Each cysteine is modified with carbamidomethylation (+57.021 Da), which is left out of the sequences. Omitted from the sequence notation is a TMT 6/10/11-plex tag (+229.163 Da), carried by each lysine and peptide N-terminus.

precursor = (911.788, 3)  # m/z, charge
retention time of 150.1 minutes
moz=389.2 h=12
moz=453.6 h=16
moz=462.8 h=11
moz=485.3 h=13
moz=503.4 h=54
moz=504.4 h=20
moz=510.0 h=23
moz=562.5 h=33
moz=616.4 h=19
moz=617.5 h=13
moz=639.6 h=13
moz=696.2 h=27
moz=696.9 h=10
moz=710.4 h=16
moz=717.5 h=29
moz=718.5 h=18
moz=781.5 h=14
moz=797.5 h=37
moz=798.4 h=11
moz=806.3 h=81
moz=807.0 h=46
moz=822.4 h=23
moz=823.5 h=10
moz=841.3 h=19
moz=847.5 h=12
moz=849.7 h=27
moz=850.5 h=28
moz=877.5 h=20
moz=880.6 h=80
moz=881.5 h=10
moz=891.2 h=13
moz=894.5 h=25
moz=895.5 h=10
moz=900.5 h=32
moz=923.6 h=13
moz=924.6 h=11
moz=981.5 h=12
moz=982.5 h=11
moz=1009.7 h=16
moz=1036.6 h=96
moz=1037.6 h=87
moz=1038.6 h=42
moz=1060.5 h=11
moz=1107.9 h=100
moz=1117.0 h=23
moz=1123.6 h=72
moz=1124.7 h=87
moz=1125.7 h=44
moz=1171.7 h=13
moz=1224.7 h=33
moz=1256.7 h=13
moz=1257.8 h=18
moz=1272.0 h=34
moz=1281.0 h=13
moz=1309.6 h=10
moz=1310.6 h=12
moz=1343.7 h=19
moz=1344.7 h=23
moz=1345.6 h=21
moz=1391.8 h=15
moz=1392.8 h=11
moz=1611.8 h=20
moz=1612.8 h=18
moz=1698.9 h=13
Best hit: TCM(ox)IATISPGISSCEYTLNTLR, 99%
Modifications: oxidation on M3 | Share of listed intensity explained: 39% | Backbone bonds with an ion: 13 of 21 | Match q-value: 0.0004 | Residues whose order the peaks leave open: T1-A5, P9-G10, S13-C14, T20-R22
Matched peaks:
moz=389.2 h=12 ion=y(3)
moz=453.6 h=16 ion=unknown
moz=462.8 h=11 ion=unknown
moz=485.3 h=13 ion=y(4)-H2O
moz=503.4 h=54 ion=y(4)
moz=504.4 h=20 ion=y(4) isotope
moz=510.0 h=23 ion=unknown
moz=562.5 h=33 ion=b(8)++
moz=616.4 h=19 ion=y(5)
moz=617.5 h=13 ion=unknown
moz=639.6 h=13 ion=b(10)++
moz=696.2 h=27 ion=b(11)++
moz=696.9 h=10 ion=unknown
moz=710.4 h=16 ion=unknown
moz=717.5 h=29 ion=y(6)
moz=718.5 h=18 ion=unknown
moz=781.5 h=14 ion=unknown
moz=797.5 h=37 ion=unknown
moz=798.4 h=11 ion=unknown
moz=806.3 h=81 ion=y(14)++
moz=807.0 h=46 ion=unknown
moz=822.4 h=23 ion=b(5)
moz=823.5 h=10 ion=b(5) isotope
moz=841.3 h=19 ion=unknown
moz=847.5 h=12 ion=unknown
moz=849.7 h=27 ion=y(15)++
moz=850.5 h=28 ion=unknown
moz=877.5 h=20 ion=unknown
moz=880.6 h=80 ion=y(7)
moz=881.5 h=10 ion=y(7) isotope
moz=891.2 h=13 ion=unknown
moz=894.5 h=25 ion=unknown
moz=895.5 h=10 ion=unknown
moz=900.5 h=32 ion=unknown
moz=923.6 h=13 ion=b(6)
moz=924.6 h=11 ion=unknown
moz=981.5 h=12 ion=unknown
moz=982.5 h=11 ion=unknown
moz=1009.7 h=16 ion=y(8)
moz=1036.6 h=96 ion=b(7)
moz=1037.6 h=87 ion=unknown
moz=1038.6 h=42 ion=unknown
moz=1060.5 h=11 ion=unknown
moz=1107.9 h=100 ion=unknown
moz=1117.0 h=23 ion=unknown
moz=1123.6 h=72 ion=b(8)
moz=1124.7 h=87 ion=unknown
moz=1125.7 h=44 ion=unknown
moz=1171.7 h=13 ion=unknown
moz=1224.7 h=33 ion=unknown
moz=1256.7 h=13 ion=y(10)
moz=1257.8 h=18 ion=unknown
moz=1272.0 h=34 ion=unknown
moz=1281.0 h=13 ion=unknown
moz=1309.6 h=10 ion=unknown
moz=1310.6 h=12 ion=unknown
moz=1343.7 h=19 ion=y(11)
moz=1344.7 h=23 ion=unknown
moz=1345.6 h=21 ion=unknown
moz=1391.8 h=15 ion=unknown
moz=1392.8 h=11 ion=unknown
moz=1611.8 h=20 ion=unknown
moz=1612.8 h=18 ion=unknown
moz=1698.9 h=13 ion=unknown

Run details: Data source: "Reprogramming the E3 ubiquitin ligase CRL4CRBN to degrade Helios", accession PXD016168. Species: Homo sapiens. Sample conditions: run type: fraction series; strain: Jurkat; material: cells; health: T-cell acute lymphoblastic leukemia cell line; time: 4 hours; tmt channels: vehicle (DMSO) x3, ALV1 1 µM, ALV2 1 µM; fraction: 10. The digestion used trypsin. Fragmentation was carried out by CID, with Orbitrap Fusion Lumos as the instrument. MS2 resolution: low (0.5 m/z tolerance).